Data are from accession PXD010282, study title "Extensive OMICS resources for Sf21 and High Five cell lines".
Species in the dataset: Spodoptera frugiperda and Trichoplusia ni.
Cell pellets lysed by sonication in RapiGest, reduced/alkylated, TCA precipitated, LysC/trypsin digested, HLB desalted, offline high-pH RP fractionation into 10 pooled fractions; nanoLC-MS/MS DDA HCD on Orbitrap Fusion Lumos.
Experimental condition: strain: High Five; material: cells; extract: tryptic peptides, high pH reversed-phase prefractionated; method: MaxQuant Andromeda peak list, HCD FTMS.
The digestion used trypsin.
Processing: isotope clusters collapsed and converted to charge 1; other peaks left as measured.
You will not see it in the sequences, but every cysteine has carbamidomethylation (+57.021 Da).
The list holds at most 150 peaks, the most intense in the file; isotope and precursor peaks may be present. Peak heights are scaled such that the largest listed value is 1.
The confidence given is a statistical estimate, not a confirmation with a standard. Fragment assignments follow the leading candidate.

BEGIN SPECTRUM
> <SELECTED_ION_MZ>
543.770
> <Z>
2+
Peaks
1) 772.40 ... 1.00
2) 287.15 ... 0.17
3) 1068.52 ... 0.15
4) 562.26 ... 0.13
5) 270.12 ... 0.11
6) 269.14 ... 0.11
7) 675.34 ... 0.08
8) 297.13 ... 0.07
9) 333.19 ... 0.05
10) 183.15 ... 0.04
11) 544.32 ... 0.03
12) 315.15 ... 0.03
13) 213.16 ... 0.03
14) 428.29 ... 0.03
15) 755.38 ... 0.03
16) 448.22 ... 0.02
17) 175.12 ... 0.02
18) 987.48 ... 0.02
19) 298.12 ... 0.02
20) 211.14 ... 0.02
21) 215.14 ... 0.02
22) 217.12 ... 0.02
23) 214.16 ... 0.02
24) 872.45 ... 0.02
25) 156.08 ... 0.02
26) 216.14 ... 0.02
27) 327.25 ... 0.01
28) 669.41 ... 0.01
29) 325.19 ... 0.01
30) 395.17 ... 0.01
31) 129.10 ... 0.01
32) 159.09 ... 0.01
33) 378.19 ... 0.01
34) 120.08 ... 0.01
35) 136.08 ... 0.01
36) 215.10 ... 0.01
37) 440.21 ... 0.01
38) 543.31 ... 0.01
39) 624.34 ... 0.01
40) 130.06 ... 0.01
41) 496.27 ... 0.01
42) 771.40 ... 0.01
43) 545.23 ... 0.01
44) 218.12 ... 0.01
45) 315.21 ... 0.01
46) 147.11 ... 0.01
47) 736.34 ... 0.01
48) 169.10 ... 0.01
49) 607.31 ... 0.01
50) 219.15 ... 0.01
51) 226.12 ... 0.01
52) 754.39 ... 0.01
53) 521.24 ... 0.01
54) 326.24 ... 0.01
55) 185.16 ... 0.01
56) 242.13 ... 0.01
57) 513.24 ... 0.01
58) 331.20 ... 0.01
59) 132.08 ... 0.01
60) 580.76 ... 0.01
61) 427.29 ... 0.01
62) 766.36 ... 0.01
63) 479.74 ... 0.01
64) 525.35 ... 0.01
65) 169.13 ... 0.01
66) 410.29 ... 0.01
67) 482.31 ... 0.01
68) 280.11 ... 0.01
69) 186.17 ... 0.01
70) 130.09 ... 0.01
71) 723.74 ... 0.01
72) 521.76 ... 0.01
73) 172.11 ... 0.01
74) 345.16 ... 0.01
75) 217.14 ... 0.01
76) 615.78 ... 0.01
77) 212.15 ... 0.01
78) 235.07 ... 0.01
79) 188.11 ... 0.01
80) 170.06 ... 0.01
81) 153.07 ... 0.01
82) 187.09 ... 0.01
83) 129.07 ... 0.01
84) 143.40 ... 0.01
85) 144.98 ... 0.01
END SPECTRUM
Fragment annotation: 175.12 y1 +R, 333.19 y3 +AS, 448.22 y4 +D, 562.26 y5 +N, 675.34 y6 +L, 772.40 y7 +P, 479.74 y8^2+ +W, 315.15 b2 +QW, 754.39 y7-18, 378.19 y7-17^2+, 297.13 b2-18, 298.12 b2-17, 395.17 b3-17, 736.34 b6-18, 287.15 a2, 183.15 internal PL-28, 211.14 internal PL, 325.19 internal PLN, 440.21 internal PLND, 159.09 W immonium, 212.15 internal PL isotope
Candidate: QWPLNDASR
Assignment confidence: very strong
Formula: C47H71N15O15
Bonds covered: 7 of 8
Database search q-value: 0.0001
Precursor neutral mass: 1085.525 Da
Residues the ladder does not order: A7-S8